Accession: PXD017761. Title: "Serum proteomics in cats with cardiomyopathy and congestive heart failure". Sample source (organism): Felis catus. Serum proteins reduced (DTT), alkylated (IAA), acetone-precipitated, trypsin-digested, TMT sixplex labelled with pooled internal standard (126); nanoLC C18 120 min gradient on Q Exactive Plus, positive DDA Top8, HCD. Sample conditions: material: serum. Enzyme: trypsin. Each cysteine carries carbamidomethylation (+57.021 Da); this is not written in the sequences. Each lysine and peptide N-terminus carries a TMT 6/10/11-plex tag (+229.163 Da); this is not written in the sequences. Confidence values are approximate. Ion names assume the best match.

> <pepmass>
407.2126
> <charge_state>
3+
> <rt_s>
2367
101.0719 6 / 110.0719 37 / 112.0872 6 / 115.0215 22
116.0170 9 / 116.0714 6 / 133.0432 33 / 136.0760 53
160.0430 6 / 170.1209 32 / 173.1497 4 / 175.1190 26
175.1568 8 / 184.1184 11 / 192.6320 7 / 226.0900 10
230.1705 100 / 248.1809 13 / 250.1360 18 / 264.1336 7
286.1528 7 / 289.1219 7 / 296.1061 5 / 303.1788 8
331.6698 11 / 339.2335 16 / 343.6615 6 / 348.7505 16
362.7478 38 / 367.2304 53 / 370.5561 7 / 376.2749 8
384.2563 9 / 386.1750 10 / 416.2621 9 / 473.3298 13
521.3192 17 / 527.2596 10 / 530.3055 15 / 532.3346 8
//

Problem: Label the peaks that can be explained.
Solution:
101.0719 imm(Q)
110.0719 imm(H)
112.0872 imm(R-NH3)
133.0432 imm(C(cam))
136.0760 imm(Y)
175.1190 y1
184.1184 b1²⁺
230.1705 tag ion
264.1336 b2²⁺
286.1528 y2-NH3
303.1788 y2
339.2335 a1
367.2304 b1
416.2621 y3
527.2596 b2
530.3055 y4

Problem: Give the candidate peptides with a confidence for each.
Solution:
  HCYNIQR | probable

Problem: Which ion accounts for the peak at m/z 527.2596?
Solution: m/z 527.2596 is labelled b2, which refers to the first 2 residues (HC), charge 1+.

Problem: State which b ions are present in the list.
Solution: b1 and b2.

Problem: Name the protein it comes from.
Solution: Complement factor properdin (CFP, A0ABI7W0Q3), residues 370 to 376.